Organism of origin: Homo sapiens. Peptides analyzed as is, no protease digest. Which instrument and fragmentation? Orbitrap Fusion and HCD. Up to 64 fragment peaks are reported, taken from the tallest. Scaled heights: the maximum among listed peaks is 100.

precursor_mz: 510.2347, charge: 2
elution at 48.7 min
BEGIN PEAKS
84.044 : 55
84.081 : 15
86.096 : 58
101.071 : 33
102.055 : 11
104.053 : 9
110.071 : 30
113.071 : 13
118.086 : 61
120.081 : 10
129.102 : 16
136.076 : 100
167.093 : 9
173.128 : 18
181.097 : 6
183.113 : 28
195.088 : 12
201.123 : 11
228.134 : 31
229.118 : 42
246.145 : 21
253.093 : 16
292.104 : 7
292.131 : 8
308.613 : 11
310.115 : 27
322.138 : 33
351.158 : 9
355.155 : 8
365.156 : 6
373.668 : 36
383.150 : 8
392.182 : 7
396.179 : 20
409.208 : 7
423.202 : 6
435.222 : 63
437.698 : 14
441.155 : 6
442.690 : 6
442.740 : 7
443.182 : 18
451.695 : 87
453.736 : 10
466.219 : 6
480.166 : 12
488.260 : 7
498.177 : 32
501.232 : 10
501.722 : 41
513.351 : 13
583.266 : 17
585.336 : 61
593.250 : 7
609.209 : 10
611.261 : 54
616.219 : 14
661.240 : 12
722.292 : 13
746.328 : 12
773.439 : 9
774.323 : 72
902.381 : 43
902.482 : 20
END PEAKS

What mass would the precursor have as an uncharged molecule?
1018.455 Da, from (m/z − 1.00728) × 2.

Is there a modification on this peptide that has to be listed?
No modification to report.

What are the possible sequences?
- GMGHDIYQV, confident

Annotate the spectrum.
136.08 → imm Y
451.70 → b8^2
774.32 → b7
118.09 → y1
86.10 → imm L/I
84.04 → imm Q-NH3
611.26 → b6
902.38 → b8
229.12 → y2-NH3
501.72 → parent-NH3^2
101.07 → imm Q
498.18 → b5
228.13 → y2-H2O
110.07 → imm H
310.12 → internal GHD
246.15 → y2
443.18 → b8-NH3^2
583.27 → a6
253.09 → internal HD
195.09 → internal GH
746.33 → a7
480.17 → b5-H2O
501.23 → parent-H2O^2
167.09 → internal GH-CO
104.05 → imm M
355.16 → a4
292.13 → internal YQ
383.15 → b4
593.25 → b6-H2O
409.21 → y3
392.18 → y3-NH3
441.16 → internal MGHD
423.20 → internal GHDI
442.69 → b8-H2O^2

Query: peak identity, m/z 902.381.
Peak m/z 902.381 -> b8: the first 8 residues (GMGHDIYQ), charge 1+.

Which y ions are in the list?
y1, y2 and y3.

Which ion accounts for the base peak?
m/z 136.076: imm Y, the immonium ion of tyrosine.